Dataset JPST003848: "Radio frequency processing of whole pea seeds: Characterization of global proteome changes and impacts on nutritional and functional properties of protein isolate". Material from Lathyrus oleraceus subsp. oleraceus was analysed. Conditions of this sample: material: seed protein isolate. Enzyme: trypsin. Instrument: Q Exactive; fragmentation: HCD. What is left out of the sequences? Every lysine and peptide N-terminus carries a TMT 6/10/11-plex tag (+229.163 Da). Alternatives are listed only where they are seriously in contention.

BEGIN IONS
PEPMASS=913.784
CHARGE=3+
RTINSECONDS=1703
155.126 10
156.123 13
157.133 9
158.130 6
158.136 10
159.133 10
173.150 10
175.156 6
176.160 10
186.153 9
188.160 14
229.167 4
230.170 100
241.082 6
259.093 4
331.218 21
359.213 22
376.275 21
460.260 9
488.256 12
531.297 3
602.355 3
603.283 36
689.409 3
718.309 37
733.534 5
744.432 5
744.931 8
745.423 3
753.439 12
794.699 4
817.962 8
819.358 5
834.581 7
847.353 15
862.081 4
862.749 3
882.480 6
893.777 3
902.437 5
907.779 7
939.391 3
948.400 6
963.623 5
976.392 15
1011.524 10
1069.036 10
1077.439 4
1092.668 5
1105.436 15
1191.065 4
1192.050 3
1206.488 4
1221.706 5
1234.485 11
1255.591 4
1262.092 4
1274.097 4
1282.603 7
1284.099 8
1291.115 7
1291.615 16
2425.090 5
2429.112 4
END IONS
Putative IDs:
#1 EEDDEEEEQREEETKK: very strong, 99%
Elemental formula: C104[13C]12H186N25[15N]3O47
Matched intensity: 69%
Bond coverage: 15 of 15
Measured neutral mass: 2738.330 Da
Annotated peaks: 376.275 -> y1 | 733.534 -> y2 | 834.581 -> y3 | 963.623 -> y4 | 1092.668 -> y5 | 1221.706 -> y6 | 689.409 -> y7²⁺ | 753.439 -> y8²⁺ | 817.962 -> y9²⁺ | 882.480 -> y10²⁺ | 1011.524 -> y12²⁺ | 1069.036 -> y13²⁺ | 1191.065 -> y15²⁺ | 359.213 -> b1 | 488.256 -> b2 | 603.283 -> b3 | 718.309 -> b4 | 847.353 -> b5 | 976.392 -> b6 | 1105.436 -> b7 | 1234.485 -> b8 | 602.355 -> y6-H2O²⁺ | 744.432 -> y8-H2O²⁺ | 744.931 -> y8-NH3²⁺ | 331.218 -> a1 | 460.260 -> a2 | 819.358 -> a5 | 948.400 -> a6 | 1077.439 -> a7 | 1206.488 -> a8 | 907.779 -> parent-H2O³⁺ | 241.082 -> EE-H2O internal | 259.093 -> EE internal | 230.170 -> intact tag